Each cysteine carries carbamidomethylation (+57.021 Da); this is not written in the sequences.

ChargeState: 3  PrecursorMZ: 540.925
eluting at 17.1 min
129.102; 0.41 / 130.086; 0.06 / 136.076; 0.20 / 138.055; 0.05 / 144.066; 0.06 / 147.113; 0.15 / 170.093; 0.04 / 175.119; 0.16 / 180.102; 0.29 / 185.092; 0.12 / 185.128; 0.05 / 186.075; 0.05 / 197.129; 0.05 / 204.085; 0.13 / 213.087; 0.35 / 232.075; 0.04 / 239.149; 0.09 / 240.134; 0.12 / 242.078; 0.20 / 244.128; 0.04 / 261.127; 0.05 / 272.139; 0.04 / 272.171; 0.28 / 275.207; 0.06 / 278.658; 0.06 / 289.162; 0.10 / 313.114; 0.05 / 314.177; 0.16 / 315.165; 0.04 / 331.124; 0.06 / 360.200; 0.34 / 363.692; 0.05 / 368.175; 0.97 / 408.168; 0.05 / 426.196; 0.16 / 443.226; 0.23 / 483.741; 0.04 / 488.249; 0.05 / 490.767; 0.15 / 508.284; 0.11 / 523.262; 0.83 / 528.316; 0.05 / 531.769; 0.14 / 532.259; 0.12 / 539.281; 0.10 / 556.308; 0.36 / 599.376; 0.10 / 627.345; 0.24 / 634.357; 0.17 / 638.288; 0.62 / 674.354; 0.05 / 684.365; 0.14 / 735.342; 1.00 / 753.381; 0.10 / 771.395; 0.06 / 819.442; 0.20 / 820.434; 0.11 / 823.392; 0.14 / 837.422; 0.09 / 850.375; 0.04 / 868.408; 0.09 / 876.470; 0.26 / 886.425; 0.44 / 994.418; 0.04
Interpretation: KADQLAGSDPDYANR, firm, 99%
Mods: none; Elemental formula: C67H105N21O26; Calculated mass: 1619.7540 Da; Share of listed intensity explained: 64%; Cleavages seen: 12 of 14; Protein's organism: Psylliodes chrysocephalus; Precursor neutral mass: 1619.753 Da; Order not fixed by the main ion series: K1-D3
Fragment assignments: {"y1 +R": 175.119, "y2 +N": 289.162, "y3 +A": 360.200, "y4 +Y": 523.262, "y5 +D": 638.288, "y6 +P": 735.342, "y6^2": 368.175, "y7 +D": 850.375, "y9 +GS": 994.418, "b3 +KAD": 315.165, "b4 +Q": 443.226, "b5 +L": 556.308, "b5^2": 278.658, "b6 +A": 627.345, "b6^2": 314.177, "b7 +G": 684.365, "b8 +S": 771.395, "b9 +D": 886.425, "b4-NH3": 426.196, "b5-NH3": 539.281, "b8-H2O": 753.381, "b9-H2O": 868.408, "a5": 528.316, "int(DP-CO)": 185.092, "int(LA)": 185.128, "int(DP)": 213.087, "int(AGSD)": 331.124, "Imm-Y": 136.076}

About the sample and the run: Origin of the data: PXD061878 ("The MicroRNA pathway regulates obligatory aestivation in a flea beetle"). The analysed material came from Psylliodes chrysocephalus. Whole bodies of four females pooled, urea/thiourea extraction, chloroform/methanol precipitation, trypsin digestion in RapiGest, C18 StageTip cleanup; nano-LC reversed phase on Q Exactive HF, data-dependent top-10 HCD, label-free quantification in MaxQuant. Sample conditions: material: whole body, adult females (pool of 4). The peptides result from digestion with trypsin. Which fragmentation method? HCD.